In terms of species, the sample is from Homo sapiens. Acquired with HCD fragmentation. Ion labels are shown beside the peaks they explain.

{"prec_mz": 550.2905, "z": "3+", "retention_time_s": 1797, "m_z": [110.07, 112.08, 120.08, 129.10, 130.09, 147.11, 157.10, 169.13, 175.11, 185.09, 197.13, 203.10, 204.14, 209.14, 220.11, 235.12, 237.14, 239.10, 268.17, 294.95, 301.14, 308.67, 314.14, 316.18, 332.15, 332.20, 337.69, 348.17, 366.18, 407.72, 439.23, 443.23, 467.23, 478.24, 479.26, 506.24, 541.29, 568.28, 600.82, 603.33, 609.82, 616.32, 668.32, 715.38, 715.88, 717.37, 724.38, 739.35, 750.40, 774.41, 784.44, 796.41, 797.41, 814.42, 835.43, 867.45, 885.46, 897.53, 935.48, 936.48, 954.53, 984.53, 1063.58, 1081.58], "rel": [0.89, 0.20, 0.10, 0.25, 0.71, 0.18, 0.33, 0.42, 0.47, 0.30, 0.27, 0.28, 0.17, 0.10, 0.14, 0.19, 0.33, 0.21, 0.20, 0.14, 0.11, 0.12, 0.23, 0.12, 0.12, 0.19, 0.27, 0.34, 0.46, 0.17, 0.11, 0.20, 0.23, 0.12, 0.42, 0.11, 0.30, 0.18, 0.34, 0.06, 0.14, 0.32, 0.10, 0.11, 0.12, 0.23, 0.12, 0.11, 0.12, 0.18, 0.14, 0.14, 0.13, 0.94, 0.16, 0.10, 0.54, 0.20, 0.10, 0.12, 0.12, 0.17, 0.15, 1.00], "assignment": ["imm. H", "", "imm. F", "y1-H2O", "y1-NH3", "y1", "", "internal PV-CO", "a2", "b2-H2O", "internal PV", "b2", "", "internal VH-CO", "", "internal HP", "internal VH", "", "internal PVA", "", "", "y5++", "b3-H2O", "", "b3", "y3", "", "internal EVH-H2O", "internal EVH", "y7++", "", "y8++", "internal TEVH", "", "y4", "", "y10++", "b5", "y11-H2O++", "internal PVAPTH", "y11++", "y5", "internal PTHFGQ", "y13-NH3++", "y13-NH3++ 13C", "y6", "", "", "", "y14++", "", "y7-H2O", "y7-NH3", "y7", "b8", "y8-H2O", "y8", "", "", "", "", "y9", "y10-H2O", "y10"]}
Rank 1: TTEVHPVAPTHFGQK (confidence 99%)
Chemical formula: C74H113N21O22; Share of listed intensity explained: 80%; Residues the ladder does not order: G13-Q14